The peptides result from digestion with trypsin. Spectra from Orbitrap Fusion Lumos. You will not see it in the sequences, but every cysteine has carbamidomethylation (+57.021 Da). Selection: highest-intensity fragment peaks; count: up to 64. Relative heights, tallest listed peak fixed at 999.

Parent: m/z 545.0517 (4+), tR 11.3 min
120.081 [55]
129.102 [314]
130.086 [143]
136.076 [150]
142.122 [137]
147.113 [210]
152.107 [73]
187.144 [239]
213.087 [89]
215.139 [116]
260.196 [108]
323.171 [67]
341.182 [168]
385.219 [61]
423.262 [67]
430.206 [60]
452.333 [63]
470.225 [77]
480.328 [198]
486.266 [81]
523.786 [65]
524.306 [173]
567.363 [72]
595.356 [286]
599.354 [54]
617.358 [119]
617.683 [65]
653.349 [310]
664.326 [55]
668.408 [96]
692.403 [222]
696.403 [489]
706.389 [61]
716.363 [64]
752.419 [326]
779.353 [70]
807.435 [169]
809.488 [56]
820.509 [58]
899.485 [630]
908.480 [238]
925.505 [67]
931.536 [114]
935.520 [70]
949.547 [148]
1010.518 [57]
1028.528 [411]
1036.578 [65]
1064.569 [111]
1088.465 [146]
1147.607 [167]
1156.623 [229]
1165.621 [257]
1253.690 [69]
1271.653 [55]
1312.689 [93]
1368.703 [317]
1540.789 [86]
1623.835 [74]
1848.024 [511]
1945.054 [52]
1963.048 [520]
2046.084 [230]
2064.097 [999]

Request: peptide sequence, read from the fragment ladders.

The uncharged mass of the precursor at m/z 545.0517 (4+) is 2176.178 Da.

Stepping through the y ions from the C-terminus, beginning from water plus a proton (19.018):
y1 147.113: +128.095 = K
y2 260.196: +113.083 = L/I
y3 423.262: +163.066 = Y
y4 524.306: +101.044 = T
y5 653.349: +129.043 = E
y6 752.419: +99.070 = V
y7 899.485: +147.066 = F
y8 1028.528: +129.043 = E
y9 1156.623: +128.095 = K
y10 1271.653: +115.030 = D
y11 1368.703: +97.050 = P
y? 1848.024: +479.321 = a gap, not read here
y? 1963.048: +115.024 = D
y? 2064.097: +101.049 = T
Step from the final y ion to the whole peptide (MH+): 113.09 = L/I

b-ion series, N-terminus onward, starting at 1.007 (a proton):
b2 215.139: +214.132 = a gap (could be L/I + T, in either order)
b? 599.354: +384.215 = a gap, not read here
b? 696.403: +97.049 = P
b? 809.488: +113.085 = L/I

From b 599.354, y 1848.024 and the neutral mass: 269.19 = a gap (could be L/I + R, in either order)

Putting the steps together: LTD[gap 269.19]PLPDKEFVETYLK. This is not a full sequence. Each L may be isoleucine.

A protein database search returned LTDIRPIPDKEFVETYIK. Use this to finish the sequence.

- IR: calculated 269.185, observed 269.19
Peptide mass: 2176.178 Da (calculated).

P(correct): 95%
Fragment annotation: immonium F at 120.081, y1-18 at 129.102, y1-17 at 130.086, immonium Y at 136.076, y1 at 147.113, a2 at 187.144, PD internal at 213.087, b2 at 215.139, y2 at 260.196, PDK internal at 341.182, DIR internal at 385.219, y3 at 423.262, PDKE internal at 470.225, IRPI internal at 480.328, TDIR internal at 486.266, y4 at 524.306, b5 at 599.354, y5 at 653.349, a6 at 668.408, b6 at 696.403, PDKEFV internal at 716.363, y6 at 752.419, b7 at 809.488, y7 at 899.485, y8-18 at 1010.518, y8 at 1028.528, y9 at 1156.623, y10 at 1271.653, y11 at 1368.703, y15 at 1848.024, y16-18 at 1945.054, y16 at 1963.048, y17-18 at 2046.084, y17 at 2064.097